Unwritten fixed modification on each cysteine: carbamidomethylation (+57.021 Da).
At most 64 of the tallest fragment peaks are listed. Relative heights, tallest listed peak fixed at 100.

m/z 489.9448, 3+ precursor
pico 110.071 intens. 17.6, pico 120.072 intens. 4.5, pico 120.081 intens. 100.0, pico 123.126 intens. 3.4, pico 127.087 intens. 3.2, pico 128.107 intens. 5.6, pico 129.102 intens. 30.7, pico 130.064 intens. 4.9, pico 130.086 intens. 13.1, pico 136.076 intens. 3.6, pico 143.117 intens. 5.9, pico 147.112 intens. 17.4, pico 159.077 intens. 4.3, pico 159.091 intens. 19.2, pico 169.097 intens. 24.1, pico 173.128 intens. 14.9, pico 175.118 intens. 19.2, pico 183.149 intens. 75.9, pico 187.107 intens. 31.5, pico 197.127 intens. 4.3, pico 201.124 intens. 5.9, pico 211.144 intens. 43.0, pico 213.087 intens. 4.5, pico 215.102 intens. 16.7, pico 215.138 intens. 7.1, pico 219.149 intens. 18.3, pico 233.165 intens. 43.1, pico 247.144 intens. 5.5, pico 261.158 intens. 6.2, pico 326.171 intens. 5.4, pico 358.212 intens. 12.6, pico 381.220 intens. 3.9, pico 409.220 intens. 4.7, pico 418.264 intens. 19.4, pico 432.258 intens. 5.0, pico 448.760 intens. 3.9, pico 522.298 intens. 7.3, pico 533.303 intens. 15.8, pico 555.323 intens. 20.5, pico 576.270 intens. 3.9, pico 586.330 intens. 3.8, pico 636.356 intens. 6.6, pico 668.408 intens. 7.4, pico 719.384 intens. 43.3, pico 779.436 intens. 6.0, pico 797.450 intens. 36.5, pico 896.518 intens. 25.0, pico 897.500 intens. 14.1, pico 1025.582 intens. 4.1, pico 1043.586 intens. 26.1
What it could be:
- VDPLFVELHTGIK (confidence 0.99)
PTMs: none
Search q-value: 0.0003
Order not fixed by the main ion series: V1-D2, P3-L4, T10-I12
Peak labels:
110.071  imm(H)
120.081  imm(F)
129.102  y1-H2O+
130.086  y1-NH3+
147.112  y1+
159.077  TG internal
183.149  PL-CO internal
187.107  a2+
201.124  y4-NH3++
211.144  PL internal
213.087  DP internal
215.102  b2+
219.149  FV-CO internal
233.165  LF-CO internal
247.144  FV internal
261.158  LF internal
326.171  DPL internal
358.212  PLF internal
409.220  LHTG internal
418.264  y4+
448.760  y8++
522.298  y9++
555.323  y5+
668.408  y6+
779.436  y7-H2O+
797.450  y7+
896.518  y8+
1025.582  y9-H2O+
1043.586  y9+

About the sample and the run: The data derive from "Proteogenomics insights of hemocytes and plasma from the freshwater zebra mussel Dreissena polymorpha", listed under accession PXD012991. The specimen is from Dreissena polymorpha. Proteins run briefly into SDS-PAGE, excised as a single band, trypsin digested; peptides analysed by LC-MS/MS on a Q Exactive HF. Protein digestion was performed with trypsin.